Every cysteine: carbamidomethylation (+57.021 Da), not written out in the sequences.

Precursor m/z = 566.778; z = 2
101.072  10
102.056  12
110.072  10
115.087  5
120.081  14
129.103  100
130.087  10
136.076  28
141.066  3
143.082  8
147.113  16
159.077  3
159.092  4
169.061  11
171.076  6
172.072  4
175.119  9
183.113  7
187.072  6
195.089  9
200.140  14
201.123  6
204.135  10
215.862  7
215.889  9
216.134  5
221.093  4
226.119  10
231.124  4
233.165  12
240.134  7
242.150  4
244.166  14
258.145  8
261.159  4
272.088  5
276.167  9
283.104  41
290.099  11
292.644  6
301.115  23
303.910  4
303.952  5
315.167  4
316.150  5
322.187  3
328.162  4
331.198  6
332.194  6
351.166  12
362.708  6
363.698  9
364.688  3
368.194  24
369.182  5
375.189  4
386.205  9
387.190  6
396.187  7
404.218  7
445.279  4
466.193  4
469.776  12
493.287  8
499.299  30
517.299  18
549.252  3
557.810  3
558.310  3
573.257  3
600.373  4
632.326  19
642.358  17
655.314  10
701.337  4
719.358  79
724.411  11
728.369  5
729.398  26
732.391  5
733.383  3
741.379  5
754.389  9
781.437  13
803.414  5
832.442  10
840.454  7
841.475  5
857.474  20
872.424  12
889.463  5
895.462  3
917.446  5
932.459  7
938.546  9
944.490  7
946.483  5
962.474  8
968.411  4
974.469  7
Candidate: EGNISDLQEK (99%)
Chemical formula: C46H77N13O20
Share of listed intensity explained: 39%
Bonds covered: 7 of 9
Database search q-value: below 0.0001
From protein: Dystrophin (Dmd, P11531)
Taxon: Mus musculus
Neutral mass: 1131.541 Da
Residues whose order the peaks leave open: E1-G2, Q8-E9
Matched peaks:
immonium Q 101.07
a1 102.06
y1-H2O 129.10
y1-NH3 130.09
y1 147.11
a2 159.08
b2-H2O 169.06
b2 187.07
y2-H2O 258.15
b3-H2O 283.10
b3 301.12
int(NIS) 315.17
int(ISD) 316.15
y3-H2O 386.21
y3-NH3 387.19
b4-H2O 396.19
y3 404.22
y4 517.30
y5 632.33
y6 719.36
y7 832.44
y8 946.48

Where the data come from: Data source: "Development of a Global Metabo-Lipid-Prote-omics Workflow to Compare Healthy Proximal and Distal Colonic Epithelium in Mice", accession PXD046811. Sample from Mus musculus. Digestion: trypsin. Spectra were acquired by HCD fragmentation; the instrument was Q Exactive HF-X.